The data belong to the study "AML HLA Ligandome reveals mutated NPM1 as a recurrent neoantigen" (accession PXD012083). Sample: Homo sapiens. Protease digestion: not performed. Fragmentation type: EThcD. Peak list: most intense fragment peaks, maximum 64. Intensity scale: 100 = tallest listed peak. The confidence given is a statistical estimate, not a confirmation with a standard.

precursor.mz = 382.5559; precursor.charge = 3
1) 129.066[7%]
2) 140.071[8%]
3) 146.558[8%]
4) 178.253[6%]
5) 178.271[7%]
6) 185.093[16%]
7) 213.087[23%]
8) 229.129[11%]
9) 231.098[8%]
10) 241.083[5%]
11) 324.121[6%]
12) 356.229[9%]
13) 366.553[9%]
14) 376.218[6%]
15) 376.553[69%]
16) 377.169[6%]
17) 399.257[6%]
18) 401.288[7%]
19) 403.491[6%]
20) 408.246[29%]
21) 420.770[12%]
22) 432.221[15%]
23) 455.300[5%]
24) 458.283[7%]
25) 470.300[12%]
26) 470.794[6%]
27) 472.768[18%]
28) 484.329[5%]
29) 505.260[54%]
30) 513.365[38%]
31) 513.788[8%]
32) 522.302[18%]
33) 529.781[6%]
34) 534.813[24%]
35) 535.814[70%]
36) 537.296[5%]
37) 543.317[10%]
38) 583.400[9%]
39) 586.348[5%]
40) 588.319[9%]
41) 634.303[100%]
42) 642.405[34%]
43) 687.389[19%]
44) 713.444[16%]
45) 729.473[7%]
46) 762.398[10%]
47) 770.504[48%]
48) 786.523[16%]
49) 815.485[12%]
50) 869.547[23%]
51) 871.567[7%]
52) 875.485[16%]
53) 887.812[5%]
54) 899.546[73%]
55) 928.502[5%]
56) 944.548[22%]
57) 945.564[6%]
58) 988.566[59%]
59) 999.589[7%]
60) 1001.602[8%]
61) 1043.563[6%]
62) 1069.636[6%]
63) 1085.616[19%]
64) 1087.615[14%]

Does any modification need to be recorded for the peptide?
No, nothing to report.

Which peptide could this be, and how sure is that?
  ETEKEKILR (99%)

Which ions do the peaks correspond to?
634.303 (c5), 899.546 (z7), 376.553 (precursor-H2O+++), 988.566 (c8), 505.260 (c4), 770.504 (z6), 513.365 (z4), 642.405 (z5), 213.087 (b2-H2O), 875.485 (c7), 786.523 (y6), 762.398 (c6), 231.098 (b2), 1001.602 (z8+H), 401.288 (y3), 458.283 (y7++), 999.589 (y8-NH3), 377.169 (c3)

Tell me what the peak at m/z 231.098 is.
Assignment for m/z 231.098: b2, i.e. the first 2 residues (ET), charge 1+.

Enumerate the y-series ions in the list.
y3, y6 and y7.

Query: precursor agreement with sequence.
m/z (calc) = 382.5557; error = +0.6 ppm.

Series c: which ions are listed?
c3, c4, c5, c6, c7 and c8.